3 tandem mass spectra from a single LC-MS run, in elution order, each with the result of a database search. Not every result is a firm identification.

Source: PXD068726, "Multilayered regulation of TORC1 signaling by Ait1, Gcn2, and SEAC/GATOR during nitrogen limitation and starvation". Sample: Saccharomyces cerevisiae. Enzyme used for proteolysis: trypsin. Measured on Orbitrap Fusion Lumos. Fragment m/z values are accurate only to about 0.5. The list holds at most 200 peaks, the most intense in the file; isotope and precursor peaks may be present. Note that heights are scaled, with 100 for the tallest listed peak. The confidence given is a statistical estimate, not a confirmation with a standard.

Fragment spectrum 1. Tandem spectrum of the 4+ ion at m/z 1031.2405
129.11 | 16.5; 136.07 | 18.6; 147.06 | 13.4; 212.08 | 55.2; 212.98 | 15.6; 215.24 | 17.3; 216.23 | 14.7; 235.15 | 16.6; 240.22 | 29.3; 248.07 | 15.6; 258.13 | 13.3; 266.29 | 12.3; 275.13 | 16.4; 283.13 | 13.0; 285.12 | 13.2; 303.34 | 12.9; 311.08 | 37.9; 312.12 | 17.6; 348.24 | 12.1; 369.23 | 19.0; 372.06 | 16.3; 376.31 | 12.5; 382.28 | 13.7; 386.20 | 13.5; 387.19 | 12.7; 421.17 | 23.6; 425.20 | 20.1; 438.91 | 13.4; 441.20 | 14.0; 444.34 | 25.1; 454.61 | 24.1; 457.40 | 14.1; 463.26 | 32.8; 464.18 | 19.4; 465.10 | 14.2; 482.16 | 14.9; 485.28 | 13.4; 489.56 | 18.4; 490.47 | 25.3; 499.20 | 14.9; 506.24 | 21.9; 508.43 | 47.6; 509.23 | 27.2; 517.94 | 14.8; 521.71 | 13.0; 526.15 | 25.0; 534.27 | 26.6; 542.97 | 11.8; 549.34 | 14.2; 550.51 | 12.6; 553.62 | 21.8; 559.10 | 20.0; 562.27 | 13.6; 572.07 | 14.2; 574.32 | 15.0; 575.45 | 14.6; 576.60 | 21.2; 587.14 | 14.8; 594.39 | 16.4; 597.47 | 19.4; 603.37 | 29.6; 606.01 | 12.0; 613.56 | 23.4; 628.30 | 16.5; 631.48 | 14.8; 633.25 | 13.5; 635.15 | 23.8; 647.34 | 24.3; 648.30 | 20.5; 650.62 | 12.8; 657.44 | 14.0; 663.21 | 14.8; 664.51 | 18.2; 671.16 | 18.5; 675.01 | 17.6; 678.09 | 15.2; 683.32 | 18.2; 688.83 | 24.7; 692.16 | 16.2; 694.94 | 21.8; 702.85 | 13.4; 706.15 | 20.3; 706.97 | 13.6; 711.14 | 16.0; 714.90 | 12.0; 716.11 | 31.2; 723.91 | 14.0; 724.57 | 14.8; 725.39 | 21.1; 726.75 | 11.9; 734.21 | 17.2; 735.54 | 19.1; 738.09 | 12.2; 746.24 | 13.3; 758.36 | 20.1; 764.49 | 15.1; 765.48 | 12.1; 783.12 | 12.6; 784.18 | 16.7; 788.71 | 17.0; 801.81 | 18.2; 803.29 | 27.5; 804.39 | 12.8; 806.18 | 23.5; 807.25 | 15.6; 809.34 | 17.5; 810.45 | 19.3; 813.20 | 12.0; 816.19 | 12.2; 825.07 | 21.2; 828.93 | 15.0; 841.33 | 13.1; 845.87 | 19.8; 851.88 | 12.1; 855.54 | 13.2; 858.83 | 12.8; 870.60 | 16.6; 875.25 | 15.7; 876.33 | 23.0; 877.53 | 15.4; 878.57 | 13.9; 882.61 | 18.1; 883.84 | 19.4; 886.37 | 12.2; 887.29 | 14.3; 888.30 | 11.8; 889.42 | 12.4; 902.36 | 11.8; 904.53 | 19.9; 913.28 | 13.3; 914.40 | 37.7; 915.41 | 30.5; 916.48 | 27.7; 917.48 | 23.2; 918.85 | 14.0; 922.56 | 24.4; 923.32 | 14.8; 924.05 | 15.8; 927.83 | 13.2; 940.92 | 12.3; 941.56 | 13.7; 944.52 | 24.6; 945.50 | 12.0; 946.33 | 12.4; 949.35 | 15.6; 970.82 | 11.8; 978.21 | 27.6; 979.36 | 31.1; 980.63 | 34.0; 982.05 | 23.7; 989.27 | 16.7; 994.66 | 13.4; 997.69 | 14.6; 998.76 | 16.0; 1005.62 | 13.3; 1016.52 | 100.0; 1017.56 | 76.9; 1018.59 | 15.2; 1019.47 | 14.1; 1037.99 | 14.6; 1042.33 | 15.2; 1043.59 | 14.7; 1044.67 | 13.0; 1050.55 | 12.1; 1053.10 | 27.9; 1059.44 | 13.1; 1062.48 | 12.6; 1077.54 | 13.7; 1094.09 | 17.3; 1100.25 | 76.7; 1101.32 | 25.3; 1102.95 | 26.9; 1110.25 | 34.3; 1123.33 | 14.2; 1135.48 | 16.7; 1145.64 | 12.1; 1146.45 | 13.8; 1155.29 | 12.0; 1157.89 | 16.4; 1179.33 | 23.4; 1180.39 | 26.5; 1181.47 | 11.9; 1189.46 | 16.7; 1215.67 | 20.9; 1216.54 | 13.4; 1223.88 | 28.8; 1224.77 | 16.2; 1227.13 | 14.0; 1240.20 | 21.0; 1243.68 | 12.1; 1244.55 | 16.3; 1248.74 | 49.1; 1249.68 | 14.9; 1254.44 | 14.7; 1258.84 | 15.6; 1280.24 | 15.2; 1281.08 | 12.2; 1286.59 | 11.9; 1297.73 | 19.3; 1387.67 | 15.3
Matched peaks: 147.06 (y1), 275.13 (y2), 376.31 (y3), 463.26 (y4), 1016.52 (y9), 1145.64 (y10), 1100.25 (y20++), 421.17 (b4), 534.27 (b5), 647.34 (b6), 922.56 (b9), 1387.67 (y12 or y25++), 1017.56 (y9 13C)
Putative peptide: VSPHLLSSTS[Phospho]SN[Deamidated]GNTISC[Carbamidomethyl]PNVATNSQELEPNNDISTKK
Estimated confidence: uncertain
Not ruled out: VSPHLLSSTS[Phospho]SNGNTISC[Carbamidomethyl]PN[Deamidated]VATNSQELEPNNDISTKK, outside chance; VSPHLLSSTS[Phospho]SNGN[Deamidated]TISC[Carbamidomethyl]PNVATNSQELEPNNDISTKK, outside chance
Measured neutral mass: 4120.933 Da

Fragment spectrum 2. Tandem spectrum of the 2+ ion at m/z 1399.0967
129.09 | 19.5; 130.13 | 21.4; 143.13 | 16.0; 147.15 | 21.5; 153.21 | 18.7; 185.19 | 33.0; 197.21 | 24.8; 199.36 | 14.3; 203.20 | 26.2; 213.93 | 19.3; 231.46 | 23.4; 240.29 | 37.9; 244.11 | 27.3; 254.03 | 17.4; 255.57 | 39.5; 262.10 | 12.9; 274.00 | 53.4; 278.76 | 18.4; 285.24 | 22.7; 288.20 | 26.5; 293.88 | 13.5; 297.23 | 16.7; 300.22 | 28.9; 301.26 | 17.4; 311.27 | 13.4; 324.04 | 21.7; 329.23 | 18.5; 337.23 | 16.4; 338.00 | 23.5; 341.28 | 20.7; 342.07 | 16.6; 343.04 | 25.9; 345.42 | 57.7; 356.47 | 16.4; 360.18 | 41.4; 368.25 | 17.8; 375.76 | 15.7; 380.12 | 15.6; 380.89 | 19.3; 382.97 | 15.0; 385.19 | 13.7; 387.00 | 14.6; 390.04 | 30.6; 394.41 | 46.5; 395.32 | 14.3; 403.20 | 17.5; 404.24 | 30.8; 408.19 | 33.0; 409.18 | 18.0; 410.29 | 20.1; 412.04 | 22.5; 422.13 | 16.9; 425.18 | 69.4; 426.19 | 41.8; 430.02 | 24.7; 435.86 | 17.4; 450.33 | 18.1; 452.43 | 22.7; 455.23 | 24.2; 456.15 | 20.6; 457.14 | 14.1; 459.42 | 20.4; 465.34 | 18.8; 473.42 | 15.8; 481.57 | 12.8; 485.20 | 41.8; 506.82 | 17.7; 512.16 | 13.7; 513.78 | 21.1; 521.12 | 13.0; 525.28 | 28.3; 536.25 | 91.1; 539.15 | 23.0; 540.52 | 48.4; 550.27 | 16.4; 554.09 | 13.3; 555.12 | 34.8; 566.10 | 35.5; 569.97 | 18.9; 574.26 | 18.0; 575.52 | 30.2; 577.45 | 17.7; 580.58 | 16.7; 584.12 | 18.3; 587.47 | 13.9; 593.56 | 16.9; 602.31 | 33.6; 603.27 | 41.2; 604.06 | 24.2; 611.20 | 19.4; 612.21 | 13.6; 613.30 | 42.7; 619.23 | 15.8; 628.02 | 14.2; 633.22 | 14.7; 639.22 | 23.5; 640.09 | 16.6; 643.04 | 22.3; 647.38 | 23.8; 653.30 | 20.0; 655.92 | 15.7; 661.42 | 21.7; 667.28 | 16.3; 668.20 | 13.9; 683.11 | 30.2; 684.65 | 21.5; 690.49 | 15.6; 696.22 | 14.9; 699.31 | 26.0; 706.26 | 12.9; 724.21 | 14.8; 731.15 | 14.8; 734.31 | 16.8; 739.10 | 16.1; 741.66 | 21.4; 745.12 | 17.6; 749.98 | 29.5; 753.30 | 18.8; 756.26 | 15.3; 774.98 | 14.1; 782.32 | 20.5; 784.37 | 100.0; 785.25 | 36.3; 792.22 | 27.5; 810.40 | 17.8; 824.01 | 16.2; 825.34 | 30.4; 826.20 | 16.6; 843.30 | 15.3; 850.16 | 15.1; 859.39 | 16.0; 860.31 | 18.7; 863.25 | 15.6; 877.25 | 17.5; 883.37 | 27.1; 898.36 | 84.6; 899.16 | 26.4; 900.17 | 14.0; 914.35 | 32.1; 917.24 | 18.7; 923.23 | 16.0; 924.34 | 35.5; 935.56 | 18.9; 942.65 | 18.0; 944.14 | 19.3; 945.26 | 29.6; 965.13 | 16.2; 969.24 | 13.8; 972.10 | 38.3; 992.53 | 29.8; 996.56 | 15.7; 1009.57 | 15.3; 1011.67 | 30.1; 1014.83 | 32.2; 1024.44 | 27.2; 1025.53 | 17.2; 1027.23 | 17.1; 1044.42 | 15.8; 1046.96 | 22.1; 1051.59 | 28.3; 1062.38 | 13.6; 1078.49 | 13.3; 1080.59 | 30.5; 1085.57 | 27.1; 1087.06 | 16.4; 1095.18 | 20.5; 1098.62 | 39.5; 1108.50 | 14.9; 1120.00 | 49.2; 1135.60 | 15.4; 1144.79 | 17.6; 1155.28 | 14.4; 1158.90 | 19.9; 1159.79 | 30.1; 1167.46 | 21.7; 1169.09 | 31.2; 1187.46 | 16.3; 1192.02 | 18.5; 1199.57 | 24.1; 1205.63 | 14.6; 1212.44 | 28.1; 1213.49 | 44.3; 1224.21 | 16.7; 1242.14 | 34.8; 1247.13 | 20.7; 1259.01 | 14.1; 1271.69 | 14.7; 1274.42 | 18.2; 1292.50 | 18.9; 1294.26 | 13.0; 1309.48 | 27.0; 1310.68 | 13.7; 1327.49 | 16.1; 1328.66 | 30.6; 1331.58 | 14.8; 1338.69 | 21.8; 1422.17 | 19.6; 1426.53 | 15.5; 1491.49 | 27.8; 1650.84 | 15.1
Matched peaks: 147.15 (y1), 262.10 (y2), 425.18 (y3), 784.37 (y6), 898.36 (y7), 1011.67 (y8), 1098.62 (y9), 1327.49 (y11), 329.23 (b4), 602.31 (b7), 129.09 (y1-H2O), 130.13 (y1-NH3), 244.11 (y2-H2O), 311.27 (b4-H2O), 785.25 (y6 13C), 899.16 (y7 13C)
Putative peptide: GGITTGDISEEET[Phospho]VDNSINTEEYDK isolated at M+1
Estimated confidence: uncertain
Not ruled out: GGITTGDISEEETVDNS[Phospho]INTEEYDK isolated at M+1, outside chance; GGITTGDIS[Phospho]EEETVDNSINTEEYDK isolated at M+1, outside chance
The site of the modification is ambiguous.
From protein: Golgin IMH1 (IMH1, Q06704)
Residues: 300-324
Protein's organism: Saccharomyces cerevisiae
Measured neutral mass: 2796.179 Da (M+1 peak)

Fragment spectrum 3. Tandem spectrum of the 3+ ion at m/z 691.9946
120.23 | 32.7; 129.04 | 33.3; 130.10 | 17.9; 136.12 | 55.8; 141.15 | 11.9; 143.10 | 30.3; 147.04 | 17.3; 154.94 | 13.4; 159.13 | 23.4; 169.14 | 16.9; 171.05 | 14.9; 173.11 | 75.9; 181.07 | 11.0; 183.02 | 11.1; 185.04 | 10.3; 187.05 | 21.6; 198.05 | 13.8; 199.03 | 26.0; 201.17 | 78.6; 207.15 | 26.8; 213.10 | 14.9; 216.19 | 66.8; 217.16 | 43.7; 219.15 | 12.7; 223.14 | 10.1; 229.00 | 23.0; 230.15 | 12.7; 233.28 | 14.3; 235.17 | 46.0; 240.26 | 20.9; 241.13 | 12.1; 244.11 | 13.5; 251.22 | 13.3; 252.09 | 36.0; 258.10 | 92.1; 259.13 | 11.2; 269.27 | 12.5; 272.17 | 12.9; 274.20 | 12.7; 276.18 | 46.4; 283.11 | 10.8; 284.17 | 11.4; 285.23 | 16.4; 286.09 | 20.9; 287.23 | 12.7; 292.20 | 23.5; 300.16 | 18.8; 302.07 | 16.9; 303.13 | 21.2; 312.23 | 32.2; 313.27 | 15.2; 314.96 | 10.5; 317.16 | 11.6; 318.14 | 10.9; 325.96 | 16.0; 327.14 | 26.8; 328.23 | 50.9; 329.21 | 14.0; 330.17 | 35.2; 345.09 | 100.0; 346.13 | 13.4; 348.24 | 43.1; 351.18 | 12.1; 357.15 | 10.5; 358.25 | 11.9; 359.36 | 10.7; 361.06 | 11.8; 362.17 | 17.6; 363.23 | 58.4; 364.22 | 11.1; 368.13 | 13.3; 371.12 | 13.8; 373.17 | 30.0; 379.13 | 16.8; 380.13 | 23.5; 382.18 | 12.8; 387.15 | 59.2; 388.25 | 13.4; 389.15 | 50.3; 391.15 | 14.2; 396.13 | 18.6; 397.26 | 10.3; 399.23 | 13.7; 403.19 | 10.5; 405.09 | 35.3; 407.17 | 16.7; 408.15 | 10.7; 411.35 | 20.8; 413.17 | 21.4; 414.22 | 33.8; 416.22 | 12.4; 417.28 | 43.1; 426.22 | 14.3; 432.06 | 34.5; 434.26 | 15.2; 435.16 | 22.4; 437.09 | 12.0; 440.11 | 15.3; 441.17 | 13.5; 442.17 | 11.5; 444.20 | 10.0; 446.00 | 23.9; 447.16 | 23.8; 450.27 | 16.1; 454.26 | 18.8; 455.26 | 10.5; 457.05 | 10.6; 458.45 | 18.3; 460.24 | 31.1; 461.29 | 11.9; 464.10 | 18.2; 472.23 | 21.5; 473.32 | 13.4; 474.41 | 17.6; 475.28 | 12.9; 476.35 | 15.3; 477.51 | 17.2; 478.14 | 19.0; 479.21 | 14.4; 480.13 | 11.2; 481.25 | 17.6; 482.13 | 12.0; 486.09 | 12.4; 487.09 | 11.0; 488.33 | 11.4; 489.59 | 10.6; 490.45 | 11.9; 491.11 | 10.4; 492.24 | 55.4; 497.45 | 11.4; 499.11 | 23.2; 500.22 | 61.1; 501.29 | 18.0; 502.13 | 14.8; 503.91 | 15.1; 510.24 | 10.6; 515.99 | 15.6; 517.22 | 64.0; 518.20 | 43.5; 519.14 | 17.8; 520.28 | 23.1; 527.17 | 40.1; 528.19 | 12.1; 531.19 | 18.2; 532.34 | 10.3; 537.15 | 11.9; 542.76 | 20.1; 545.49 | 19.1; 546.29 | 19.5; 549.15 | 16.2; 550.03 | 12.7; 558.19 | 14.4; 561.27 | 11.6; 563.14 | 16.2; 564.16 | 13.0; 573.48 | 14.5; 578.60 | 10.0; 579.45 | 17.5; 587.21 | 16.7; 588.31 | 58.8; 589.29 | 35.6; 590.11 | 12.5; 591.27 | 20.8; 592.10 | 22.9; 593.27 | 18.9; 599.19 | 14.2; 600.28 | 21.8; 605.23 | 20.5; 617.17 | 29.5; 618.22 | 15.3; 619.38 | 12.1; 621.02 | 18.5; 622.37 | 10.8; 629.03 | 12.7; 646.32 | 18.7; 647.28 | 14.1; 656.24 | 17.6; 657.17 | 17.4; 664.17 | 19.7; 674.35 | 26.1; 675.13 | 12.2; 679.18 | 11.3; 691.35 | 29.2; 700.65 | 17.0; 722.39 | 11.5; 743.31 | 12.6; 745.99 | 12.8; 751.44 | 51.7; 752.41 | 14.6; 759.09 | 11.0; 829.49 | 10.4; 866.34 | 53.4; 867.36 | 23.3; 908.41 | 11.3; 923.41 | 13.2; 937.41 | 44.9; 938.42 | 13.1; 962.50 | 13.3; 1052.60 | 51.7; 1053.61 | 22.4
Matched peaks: 147.04 (y1), 276.18 (y2), 389.15 (y3), 460.24 (y4), 517.22 (y5), 588.31 (y6), 751.44 (y7), 866.34 (y8), 937.41 (y9), 1052.60 (y10), 527.17 (y10++), 405.09 (b3), 617.17 (b5), 908.41 (b8), 129.04 (y1-H2O), 120.23 (immonium F), 136.12 (immonium Y), 461.29 (y4 13C), 618.22 (b5 13C), 752.41 (y7 13C), 867.36 (y8 13C), 938.42 (y9 13C), 1053.61 (y10 13C)
Putative peptide: EC[Carbamidomethyl]DIVFSGLDADYAGAIEK isolated at M+1
Estimated confidence: secure
Not ruled out: none close
Share of listed intensity explained: 19%
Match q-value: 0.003
From protein: Aspartate-semialdehyde dehydrogenase (HOM2, P13663)
Residues: 77-95
Protein's organism: Saccharomyces cerevisiae
Measured neutral mass: 2072.962 Da (M+1 peak)
Stretches of unproven order: E1-D3, I4-V5, F6-G8